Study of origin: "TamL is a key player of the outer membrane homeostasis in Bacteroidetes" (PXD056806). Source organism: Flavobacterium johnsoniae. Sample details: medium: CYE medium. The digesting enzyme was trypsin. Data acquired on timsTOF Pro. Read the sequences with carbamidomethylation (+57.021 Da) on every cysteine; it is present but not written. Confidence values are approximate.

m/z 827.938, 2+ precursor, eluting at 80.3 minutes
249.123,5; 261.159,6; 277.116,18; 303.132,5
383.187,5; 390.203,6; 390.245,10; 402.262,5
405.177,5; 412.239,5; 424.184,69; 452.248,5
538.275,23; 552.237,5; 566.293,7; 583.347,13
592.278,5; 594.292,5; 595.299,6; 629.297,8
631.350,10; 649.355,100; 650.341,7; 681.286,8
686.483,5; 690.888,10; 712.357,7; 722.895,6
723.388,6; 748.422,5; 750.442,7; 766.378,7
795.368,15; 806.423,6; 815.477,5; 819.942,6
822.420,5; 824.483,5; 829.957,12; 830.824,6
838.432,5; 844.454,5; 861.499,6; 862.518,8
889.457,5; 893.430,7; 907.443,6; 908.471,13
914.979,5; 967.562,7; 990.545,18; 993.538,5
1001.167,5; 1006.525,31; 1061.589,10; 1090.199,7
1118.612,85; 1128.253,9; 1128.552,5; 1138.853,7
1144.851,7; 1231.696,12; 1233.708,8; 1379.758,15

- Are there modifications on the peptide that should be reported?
  No, nothing to report.

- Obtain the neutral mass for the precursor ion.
  With 1.00728 as the proton mass, (m/z − 1.00728) × 2 = 1653.861 Da.

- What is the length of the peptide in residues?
  14 residues.

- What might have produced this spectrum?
  FEFIGAELVPYIEK (prob. 99%)

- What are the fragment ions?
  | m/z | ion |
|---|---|
| 649.36 | y5 |
| 748.42 | y6 +V |
| 861.50 | y7 +L |
| 990.55 | y8 +E |
| 1061.59 | y9 +A |
| 1118.61 | y10 +G |
| 1231.70 | y11 +I |
| 277.12 | b2 +FE |
| 424.18 | b3 +F |
| 594.29 | b5 +IG |
| 907.44 | b8 +AEL |
| 1006.53 | b9 +V |
| 631.35 | y5-H2O |
| 889.46 | b8-H2O |
| 249.12 | a2 |
| 566.29 | a5 |
| 261.16 | int FI |
| 390.20 | int EFI |

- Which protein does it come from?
  Alpha/beta hydrolase (SAMN05444388_10819, A0A1M5R5F9), residues 120 to 133.